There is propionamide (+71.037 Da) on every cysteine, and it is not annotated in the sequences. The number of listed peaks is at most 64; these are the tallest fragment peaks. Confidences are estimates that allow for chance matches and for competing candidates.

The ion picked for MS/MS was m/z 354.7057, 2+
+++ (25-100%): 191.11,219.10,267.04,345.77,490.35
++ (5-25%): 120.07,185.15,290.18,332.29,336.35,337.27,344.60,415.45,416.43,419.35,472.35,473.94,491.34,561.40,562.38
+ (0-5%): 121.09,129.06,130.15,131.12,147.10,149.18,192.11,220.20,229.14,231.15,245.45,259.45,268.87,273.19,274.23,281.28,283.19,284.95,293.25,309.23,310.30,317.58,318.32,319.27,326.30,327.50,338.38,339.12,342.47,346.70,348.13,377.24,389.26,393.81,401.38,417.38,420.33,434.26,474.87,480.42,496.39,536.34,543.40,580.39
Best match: FAASGKK
Probability correct: 99%
Other possibilities: none in contention
Monoisotopic mass: 707.3966 Da; Precursor error: +0.3 ppm; Bonds covered: 6 of 6; Taxon: Clostridioides difficile; Order taken from the database: none
Fragment assignments: 147.10 y1, 332.29 y3, 419.35 y4, 490.35 y5, 561.40 y6, 219.10 b2, 290.18 b3, 434.26 b5, 562.38 b6, 472.35 y5-H2O, 191.11 a2, 345.77 precursor-H2O++, 420.33 y4 13C, 491.34 y5 13C

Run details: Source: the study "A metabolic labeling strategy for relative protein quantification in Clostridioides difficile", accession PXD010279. The sample was prepared from Clostridioides difficile 630. Experimental condition: strain: 630Δerm; material: cells; extract: cytosolic protein fraction; medium: brain heart infusion (BHI) complex medium; time: late exponential phase; internal standard: 15N-labelled cells grown on 15N-CDCM. Proteins were proteolysed with trypsin. The instrument in this experiment was LTQ Orbitrap Velos; ions were fragmented by CID. Expect fragment mass errors of up to 0.5 m/z.